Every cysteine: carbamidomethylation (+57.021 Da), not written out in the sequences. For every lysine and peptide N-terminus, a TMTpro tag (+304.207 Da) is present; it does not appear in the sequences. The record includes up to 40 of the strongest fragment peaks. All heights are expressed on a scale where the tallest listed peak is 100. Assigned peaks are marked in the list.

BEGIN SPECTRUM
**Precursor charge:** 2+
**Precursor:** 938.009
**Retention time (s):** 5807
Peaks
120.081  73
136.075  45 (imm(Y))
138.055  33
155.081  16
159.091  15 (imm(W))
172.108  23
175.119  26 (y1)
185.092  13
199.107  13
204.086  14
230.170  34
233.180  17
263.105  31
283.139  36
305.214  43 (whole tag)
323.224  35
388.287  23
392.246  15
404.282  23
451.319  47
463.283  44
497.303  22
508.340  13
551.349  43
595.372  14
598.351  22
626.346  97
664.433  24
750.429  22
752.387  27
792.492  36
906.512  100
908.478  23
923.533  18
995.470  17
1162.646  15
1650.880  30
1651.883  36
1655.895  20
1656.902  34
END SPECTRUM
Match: M[Oxidation]YVAVWTPYGVLR, 60%
Observed mass: 1874.003 Da

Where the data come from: Species of origin: Homo sapiens. Protease used: trypsin. Note that the data were acquired on Orbitrap Exploris 480 with HCD fragmentation.